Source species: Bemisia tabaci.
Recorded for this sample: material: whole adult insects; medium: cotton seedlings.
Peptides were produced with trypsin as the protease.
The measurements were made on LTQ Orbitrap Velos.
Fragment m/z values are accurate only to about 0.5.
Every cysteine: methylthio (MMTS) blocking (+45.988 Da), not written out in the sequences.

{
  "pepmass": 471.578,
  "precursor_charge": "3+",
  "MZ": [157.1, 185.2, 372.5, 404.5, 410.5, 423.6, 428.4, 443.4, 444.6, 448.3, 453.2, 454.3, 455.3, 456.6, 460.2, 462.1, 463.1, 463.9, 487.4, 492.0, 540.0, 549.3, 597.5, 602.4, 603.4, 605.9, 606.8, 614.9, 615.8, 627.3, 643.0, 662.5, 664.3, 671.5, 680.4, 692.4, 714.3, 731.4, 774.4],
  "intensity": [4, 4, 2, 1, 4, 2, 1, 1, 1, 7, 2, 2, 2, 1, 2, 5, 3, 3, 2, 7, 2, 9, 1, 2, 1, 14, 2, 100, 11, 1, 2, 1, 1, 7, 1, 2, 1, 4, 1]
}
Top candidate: ALMDHDKDGIIGK
Confidence: 0.99
Modifications: none; Calculated monoisotopic mass: 1411.7129 Da; Matched intensity: 62%; Cleavages seen: 5 of 12; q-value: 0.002; From protein: EF-hand domain-containing protein (BEMITA_LOCUS13021, A0A9P0FA61); Protein positions: 72-84; Order not shown by the fragments: M3-D4, H5-K7, G9-K13
What each peak is:
614.9	y11++
448.3	y12+++
671.5	y12++
492.0	y9++
157.1	a2+
410.5	y11+++
185.2	b2+
487.4	y5+
602.4	y6+